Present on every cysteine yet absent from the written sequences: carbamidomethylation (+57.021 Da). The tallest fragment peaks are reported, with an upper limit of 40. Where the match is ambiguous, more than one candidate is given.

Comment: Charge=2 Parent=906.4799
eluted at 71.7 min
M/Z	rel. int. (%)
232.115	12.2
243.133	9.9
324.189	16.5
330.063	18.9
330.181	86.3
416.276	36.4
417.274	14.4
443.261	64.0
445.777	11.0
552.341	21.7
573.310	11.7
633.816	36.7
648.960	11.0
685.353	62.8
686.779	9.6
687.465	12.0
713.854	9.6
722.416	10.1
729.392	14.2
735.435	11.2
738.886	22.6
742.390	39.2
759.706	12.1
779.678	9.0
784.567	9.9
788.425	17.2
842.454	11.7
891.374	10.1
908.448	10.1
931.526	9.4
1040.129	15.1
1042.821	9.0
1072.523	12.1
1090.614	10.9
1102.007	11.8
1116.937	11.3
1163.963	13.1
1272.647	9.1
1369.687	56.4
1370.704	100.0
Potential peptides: {"VVMIPSLDDIQQAINR": "fairly confident"}
Modified residues: none; Precursor mass error: -8.8 ppm; Cleavages seen: 5 of 15; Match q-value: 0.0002; Observed mass: 1810.945 Da
Explained peaks: 330.181 b3, 443.261 b4, 685.353 y12++, 722.416 b7-H2O, 729.392 y6, 1072.523 y9, 1272.647 y11, 1369.687 y12

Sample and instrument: Experimental condition: organism: Macaca fascicularis; material: sperm. Proteolysis was carried out with trypsin. The spectra were recorded on timsTOF Pro.